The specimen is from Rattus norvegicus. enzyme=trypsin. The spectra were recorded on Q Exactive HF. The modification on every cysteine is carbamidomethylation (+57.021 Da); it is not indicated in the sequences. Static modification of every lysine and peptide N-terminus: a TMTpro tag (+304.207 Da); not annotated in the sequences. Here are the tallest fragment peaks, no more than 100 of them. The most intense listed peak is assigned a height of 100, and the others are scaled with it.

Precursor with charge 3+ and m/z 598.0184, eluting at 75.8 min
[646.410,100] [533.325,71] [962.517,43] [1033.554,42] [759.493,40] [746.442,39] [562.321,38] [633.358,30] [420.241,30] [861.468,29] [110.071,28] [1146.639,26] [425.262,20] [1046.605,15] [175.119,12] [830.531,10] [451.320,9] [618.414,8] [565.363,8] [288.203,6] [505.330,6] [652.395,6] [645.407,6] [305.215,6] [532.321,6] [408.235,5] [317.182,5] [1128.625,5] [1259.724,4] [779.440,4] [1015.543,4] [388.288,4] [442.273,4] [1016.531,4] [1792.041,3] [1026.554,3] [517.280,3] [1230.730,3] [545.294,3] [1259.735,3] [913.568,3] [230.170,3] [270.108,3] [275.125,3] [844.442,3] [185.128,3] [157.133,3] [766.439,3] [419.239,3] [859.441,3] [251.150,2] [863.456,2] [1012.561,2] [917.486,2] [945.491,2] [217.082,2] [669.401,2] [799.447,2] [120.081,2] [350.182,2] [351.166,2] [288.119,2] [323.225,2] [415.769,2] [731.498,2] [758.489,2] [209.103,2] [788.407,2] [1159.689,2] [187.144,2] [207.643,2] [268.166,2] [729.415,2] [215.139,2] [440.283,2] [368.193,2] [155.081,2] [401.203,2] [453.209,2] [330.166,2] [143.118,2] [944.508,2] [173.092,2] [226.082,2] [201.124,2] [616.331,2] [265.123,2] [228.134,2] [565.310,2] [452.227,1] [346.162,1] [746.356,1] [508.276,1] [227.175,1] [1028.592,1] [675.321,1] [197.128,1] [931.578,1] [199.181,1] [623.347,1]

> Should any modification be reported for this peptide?
No reportable modification.

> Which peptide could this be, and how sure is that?
DIILATDLAHHLR
Est. probability: 0.99
Other contenders: nothing close

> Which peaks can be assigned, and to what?
175.119 y1, 288.203 y2, 425.262 y3, 562.321 y4, 633.358 y5, 317.182 y5++, 746.442 y6, 861.468 y7, 962.517 y8, 1033.554 y9, 517.280 y9++, 1146.639 y10, 1259.724 y11, 420.241 b1, 533.325 b2, 646.410 b3, 759.493 b4, 830.531 b5, 931.578 b6, 1046.605 b7, 1159.689 b8, 1230.730 b9, 408.235 y3-NH3, 545.294 y4-NH3, 616.331 y5-NH3, 729.415 y6-NH3, 844.442 y7-NH3, 944.508 y8-H2O, 945.491 y8-NH3, 1015.543 y9-H2O, 1016.531 y9-NH3, 508.276 y9-H2O++, 1128.625 y10-H2O, 565.310 y10-NH3++, 913.568 b6-H2O, 1028.592 b7-H2O, 505.330 a2, 618.414 a3, 731.498 a4, 1792.041 precursor, 155.081 int(AT-H2O), 157.133 int(LA-CO), 173.092 int(AT), 185.128 int(LA), 199.181 int(II-CO), 209.103 int(AH), 217.082 int(TD), 227.175 int(II), 251.150 int(HL), 270.108 int(ATD-H2O), 275.125 int(HH), 288.119 int(ATD), 330.166 int(TDL), 346.162 int(AHH), 401.203 int(LATD), 110.071 immonium H, 305.215 intact tag